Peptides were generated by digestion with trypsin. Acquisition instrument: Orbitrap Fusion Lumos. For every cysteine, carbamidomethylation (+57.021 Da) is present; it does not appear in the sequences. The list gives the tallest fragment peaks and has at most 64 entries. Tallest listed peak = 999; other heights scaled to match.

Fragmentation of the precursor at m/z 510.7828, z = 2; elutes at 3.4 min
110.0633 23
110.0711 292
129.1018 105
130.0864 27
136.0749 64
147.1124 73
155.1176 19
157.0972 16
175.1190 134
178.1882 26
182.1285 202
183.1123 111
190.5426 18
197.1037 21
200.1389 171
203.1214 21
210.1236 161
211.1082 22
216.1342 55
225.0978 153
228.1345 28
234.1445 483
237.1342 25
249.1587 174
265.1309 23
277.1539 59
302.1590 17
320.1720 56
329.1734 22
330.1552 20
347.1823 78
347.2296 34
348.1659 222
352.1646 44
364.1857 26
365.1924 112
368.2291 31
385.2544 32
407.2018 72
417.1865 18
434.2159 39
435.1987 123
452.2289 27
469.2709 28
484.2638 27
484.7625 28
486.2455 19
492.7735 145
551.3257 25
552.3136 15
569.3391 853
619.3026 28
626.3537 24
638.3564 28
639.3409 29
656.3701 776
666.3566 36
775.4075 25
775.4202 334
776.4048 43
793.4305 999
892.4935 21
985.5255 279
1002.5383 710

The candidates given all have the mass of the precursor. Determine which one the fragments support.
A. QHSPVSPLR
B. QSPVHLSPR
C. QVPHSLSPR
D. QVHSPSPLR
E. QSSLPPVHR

Which one? D, QVHSPSPLR. Matches among the b and y ions: 3 for A, 2 for B, 4 for C, 9 for D and 2 for E.

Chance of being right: 99%
Annotation: imm H = 110.0711 | y1 = 175.1190 | int(HS-CO) = 197.1037 | a2 = 200.1389 | b2-H2O = 210.1236 | b2-NH3 = 211.1082 | int(HS) = 225.0978 | b2 = 228.1345 | int(VH) = 237.1342 | y6-NH3^2 = 320.1720 | b3-H2O = 347.1823 | b3-NH3 = 348.1659 | b3 = 365.1924 | y3-NH3 = 368.2291 | y3 = 385.2544 | b4-H2O = 434.2159 | b4-NH3 = 435.1987 | b4 = 452.2289 | y5-H2O = 551.3257 | y5-NH3 = 552.3136 | y5 = 569.3391 | y6-H2O = 638.3564 | y6-NH3 = 639.3409 | y6 = 656.3701 | y7-H2O = 775.4202 | y7-NH3 = 776.4048 | y7 = 793.4305 | y8 = 892.4935